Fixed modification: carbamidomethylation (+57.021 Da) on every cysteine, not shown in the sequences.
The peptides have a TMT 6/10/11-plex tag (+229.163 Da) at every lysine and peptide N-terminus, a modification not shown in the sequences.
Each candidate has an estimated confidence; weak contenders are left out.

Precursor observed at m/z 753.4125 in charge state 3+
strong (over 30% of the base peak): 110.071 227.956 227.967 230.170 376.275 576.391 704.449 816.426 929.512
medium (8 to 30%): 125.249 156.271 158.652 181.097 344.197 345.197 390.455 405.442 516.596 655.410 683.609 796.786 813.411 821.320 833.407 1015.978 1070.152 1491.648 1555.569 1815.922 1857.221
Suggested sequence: DVSGVELLM(ox)NNHQSLK (probable)
Mods: oxidation on M9
Theoretical neutral mass: 2257.2142 Da
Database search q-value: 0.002
Neutral mass: 2257.216 Da
Fragment assignments:
| m/z | ion |
|---|---|
| 376.275 | y1 +K |
| 576.391 | y3 +SL |
| 704.449 | y4 +Q |
| 345.197 | b1 +D |
| 816.426 | b6 |
| 929.512 | b7 +L |
| 833.407 | b13-NH3^2+ |
| 110.071 | imm H |
| 230.170 | whole tag |

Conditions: The material is from Drosophila melanogaster. Sample conditions: material: embryos; time: 18-24 h after egg laying; extract: anti-HA immunoprecipitation; mixed conditions: BRWD3-HA IP and Oregon-R control IP, 3 replicates each. The digest was prepared with trypsin. The measurements used Orbitrap Fusion as the mass spectrometer and HCD for fragmentation.